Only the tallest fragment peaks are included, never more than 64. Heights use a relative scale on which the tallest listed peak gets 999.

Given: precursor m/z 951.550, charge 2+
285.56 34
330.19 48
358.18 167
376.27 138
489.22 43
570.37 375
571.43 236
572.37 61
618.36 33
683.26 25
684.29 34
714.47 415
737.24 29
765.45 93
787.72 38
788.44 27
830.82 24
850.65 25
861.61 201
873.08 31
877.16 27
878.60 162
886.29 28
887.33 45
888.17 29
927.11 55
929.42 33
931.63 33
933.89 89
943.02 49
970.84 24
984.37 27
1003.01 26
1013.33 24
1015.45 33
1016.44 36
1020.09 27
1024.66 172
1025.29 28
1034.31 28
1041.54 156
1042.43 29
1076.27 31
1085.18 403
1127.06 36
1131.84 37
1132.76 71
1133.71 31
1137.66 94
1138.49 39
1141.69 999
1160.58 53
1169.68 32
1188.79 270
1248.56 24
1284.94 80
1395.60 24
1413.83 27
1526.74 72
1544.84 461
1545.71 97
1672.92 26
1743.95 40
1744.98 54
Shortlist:
* (+229.16)-QPYFIYFPQIK(+229.16), 99%
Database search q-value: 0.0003; Precursor neutral mass: 1901.085 Da; Residues whose order the peaks leave open: P2-Y3, P8-Q9
Peak labels:
ion	m/z
y_1	376.27
y_2	489.22
y_4	714.47
y_5	861.61
y_6	1024.66
y_7	1137.66
y_8	1284.94
y_10	1544.84
b_1	358.18
b_3	618.36
b_4	765.45
b_5	878.60
b_6	1041.54
b_7	1188.79
b_9	1413.83
b_10	1526.74
a_1	330.19
a_7	1160.58
b_6 iso1	1042.43
y_7 iso1	1138.49
y_10 iso1	1545.71

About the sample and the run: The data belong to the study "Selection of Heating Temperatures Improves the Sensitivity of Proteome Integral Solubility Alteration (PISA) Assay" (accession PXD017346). Source organism: Homo sapiens. Sample conditions: material: cell line lysate. The peptides come from proteins digested with trypsin. Precursors were fragmented using CID; instrument: Orbitrap Fusion. MS2 resolution: low (0.5 m/z tolerance).